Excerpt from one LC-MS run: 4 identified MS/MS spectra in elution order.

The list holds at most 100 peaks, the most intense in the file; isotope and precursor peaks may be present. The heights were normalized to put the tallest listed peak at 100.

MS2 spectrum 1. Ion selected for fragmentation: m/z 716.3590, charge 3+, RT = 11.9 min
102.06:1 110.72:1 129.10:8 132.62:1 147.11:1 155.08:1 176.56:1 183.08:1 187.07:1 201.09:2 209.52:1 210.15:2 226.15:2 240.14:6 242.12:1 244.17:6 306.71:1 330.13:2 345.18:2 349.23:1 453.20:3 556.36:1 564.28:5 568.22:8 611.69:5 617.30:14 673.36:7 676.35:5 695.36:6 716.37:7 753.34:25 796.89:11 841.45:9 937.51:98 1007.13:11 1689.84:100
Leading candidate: EAEKPPEEDGKPGSGPGLGAPK
Estimated probability: 90%
Theoretical neutral mass: 2146.0542 Da
Error: +0.4 ppm
Intensity explained: 69%
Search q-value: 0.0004
Protein: Eukaryotic translation initiation factor 3 subunit G (CHLRE_06g269450v5, A0A2K3DN75)
Protein positions: 153-174
Species: Chlamydomonas reinhardtii
Peak identities: 147.11 (y1); 244.17 (y2); 937.51 (y11); 796.89 (y17^2+); 1689.84 (y18); 201.09 (b2); 330.13 (b3); 129.10 (y1-18); 226.15 (y2-18); 183.08 (b2-18); 102.06 (a1); 155.08 (PG internal); 453.20 (PPEE internal); 568.22 (PPEED internal)

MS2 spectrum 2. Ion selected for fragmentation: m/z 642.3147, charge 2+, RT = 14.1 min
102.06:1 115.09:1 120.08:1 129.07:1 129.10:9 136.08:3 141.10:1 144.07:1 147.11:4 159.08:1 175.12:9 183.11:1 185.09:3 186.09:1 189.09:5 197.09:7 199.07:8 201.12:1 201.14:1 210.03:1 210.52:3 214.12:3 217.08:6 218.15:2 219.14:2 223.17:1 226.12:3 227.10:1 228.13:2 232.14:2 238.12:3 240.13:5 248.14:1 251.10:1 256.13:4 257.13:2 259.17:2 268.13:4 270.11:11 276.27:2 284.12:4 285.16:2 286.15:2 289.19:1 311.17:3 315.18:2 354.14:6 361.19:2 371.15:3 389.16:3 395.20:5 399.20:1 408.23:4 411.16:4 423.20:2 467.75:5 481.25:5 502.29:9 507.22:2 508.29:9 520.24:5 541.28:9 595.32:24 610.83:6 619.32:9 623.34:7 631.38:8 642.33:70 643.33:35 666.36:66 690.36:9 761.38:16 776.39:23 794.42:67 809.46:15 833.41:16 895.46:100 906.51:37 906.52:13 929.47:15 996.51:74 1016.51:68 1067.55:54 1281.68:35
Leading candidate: DTATTQASLGYR
Estimated probability: 99%
Theoretical neutral mass: 1282.6153 Da
Error: -0.4 ppm
Intensity explained: 46%
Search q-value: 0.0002
Protein: Inositol polyphosphate multikinase (CHLRE_12g555450v5, A8IYR0)
Protein positions: 142-153
Species: Chlamydomonas reinhardtii
Peak identities: 175.12 (y1); 395.20 (y3); 508.29 (y4); 595.32 (y5); 666.36 (y6); 794.42 (y7); 895.46 (y8); 996.51 (y9); 1067.55 (y10); 217.08 (b2); 389.16 (b4); 199.07 (b2-18); 270.11 (b3-18); 371.15 (b4-18); 189.09 (a2); 159.08 (AS internal); 183.11 (SL-18 internal); 201.12 (SL internal); 136.08 (Imm-Y)

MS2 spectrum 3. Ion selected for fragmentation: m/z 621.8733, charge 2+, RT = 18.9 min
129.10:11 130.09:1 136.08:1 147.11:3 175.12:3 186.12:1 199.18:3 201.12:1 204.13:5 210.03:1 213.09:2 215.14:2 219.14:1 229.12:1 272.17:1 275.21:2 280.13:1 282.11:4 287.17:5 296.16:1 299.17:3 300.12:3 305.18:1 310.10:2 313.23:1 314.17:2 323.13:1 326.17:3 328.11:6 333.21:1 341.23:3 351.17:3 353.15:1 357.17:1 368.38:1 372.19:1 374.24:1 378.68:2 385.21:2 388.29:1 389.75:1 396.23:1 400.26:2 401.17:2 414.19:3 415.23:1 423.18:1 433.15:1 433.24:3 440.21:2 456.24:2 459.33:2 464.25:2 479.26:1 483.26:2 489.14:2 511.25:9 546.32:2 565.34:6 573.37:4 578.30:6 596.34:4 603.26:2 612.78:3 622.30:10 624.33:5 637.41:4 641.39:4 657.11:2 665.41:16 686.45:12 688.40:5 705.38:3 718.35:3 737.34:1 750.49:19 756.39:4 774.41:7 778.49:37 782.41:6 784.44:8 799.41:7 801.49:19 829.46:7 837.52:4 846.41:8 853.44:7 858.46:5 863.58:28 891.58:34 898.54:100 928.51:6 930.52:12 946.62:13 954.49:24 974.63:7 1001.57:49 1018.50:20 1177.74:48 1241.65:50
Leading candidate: LKAELAALQSAK
Estimated probability: 90%
Theoretical neutral mass: 1241.7343 Da
Error: -1.8 ppm
Intensity explained: 16%
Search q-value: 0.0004
Protein: CR008 protein (CHLRE_03g169900v5, Q84X79)
Protein positions: 54-65
Species: Chlamydomonas reinhardtii
Peak identities: 147.11 (y1); 305.18 (y3); 433.24 (y4); 546.32 (y5); 688.40 (y7); 801.49 (y8); 930.52 (y9); 1001.57 (y10); 565.34 (y11^2+); 313.23 (b3); 129.10 (y1-18); 130.09 (y1-17); 201.12 (y2-17); 287.17 (y3-18); 415.23 (y4-18)
Likely interfering peptide: ALRPGAVILM[+15.9949]GK (2+), giving 204.13 (y2); 341.23 (b3); 351.17 (y3); 665.41 (b7); 778.49 (b8); 891.58 (b9)

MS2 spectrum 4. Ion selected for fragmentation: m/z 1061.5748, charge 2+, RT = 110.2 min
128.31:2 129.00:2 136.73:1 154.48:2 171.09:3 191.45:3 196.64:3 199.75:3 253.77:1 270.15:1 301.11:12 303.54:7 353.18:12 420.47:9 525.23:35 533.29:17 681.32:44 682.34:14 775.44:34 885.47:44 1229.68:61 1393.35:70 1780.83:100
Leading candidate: [-17.0265]-QLGAGDVGLVDLVQLQGSELK
Estimated probability: 90%
Theoretical neutral mass: 2121.1317 Da
Error: +1.6 ppm
Intensity explained: 47%
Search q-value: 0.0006
Protein: Phototropin (PHOT, Q8LPD9)
Protein positions: 409-429
Species: Chlamydomonas reinhardtii
Peak identities: 533.29 (y5); 1229.68 (y11); 885.47 (y17^2+); 353.18 (b4); 525.23 (b6); 681.32 (b8); 301.11 (GAGD internal)

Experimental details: Taxonomy: Chlamydomonas reinhardtii. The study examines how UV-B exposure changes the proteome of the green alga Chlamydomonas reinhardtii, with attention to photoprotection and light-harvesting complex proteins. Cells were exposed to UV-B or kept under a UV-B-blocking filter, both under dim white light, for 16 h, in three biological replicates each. Recorded for this sample: material: cells, membrane-enriched pellet; treatment: UV-B; time: 16 h; medium: High Salt Medium. Protease: trypsin. Acquisition instrument: Q Exactive HF.